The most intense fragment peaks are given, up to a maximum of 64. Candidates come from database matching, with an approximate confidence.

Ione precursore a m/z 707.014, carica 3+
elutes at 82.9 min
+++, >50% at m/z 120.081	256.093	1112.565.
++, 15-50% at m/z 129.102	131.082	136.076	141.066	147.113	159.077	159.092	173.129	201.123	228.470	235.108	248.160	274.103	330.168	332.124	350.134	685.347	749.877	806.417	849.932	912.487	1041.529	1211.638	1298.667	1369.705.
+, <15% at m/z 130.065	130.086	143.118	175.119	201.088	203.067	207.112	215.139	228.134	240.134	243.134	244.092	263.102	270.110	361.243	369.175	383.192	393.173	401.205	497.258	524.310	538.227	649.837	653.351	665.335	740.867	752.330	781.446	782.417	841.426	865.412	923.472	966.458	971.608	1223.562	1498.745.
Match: ASDFSLEASVAEMKEYITK
Posterior probability: 0.99
Chemical formula: C93H147N21O33S
Calculated mass: 2118.0191 Da
Backbone bonds with an ion: 17 of 18
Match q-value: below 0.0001
Neutral mass: 2118.020 Da
Matched peaks: 120.081 imm. F, 129.102 y_1-H2O, 130.086 y_1-NH3, 131.082 a_2, 136.076 imm. Y, 141.066 b_2-H2O, 147.113 y_1, 159.077 b_2, 173.129 int(SL-CO), 201.088 int(EA), 201.123 int(SL), 203.067 int(SD), 207.112 int(FS-CO), 215.139 int(IT), 235.108 int(FS), 243.134 int(LE), 248.160 y_2, 256.093 b_3-H2O, 263.102 int(DF), 274.103 b_3, 330.168 int(SLE), 332.124 int(SDF-H2O), 350.134 int(SDF), 361.243 y_3, 401.205 int(SLEA), 524.310 y_4, 649.837 y_11^2, 653.351 y_5, 740.867 y_13-H2O^2, 749.877 y_13^2, 781.446 y_6, 806.417 y_14^2, 841.426 y_15-NH3^2, 849.932 y_15^2, 912.487 y_7, 923.472 y_16^2, 1041.529 y_8, 1112.565 y_9, 1211.638 y_10, 1298.667 y_11, 1369.705 y_12, 1498.745 y_13

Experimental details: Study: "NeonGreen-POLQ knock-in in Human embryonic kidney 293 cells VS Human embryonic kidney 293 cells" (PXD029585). Sampled organism(s): Homo sapiens. Enzyme used for proteolysis: trypsin. Mass spectrometer: Orbitrap Exploris 480. Fragmentation method: HCD.